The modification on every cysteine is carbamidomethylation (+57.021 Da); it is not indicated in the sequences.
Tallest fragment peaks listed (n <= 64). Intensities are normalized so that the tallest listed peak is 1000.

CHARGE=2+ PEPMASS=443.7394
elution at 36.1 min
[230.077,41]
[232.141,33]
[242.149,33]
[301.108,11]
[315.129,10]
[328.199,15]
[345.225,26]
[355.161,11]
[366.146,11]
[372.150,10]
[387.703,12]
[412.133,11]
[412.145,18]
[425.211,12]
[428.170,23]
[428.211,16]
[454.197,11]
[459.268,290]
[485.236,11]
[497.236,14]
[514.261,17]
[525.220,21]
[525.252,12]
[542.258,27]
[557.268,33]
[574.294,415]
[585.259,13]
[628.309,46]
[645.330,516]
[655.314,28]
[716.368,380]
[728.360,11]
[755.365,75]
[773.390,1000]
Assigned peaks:
242.149 b3
315.129 internal ENA
328.199 y3-17
345.225 y3
372.150 internal AGEN
428.211 b5
459.268 y4
514.261 a6
542.258 b6
628.309 y6-17
645.330 y6
716.368 y7
Possible peptides:
1) AVAGENAVR 95%
Formula: C36H63N13O13
Precursor error: -2.9 ppm
Intensity explained: 43%

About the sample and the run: Sample species: Caulobacter vibrioides NA1000. Sample details: strain: NA1000; material: whole cells. Cleavage enzyme: trypsin. Instrument for these spectra: timsTOF Pro.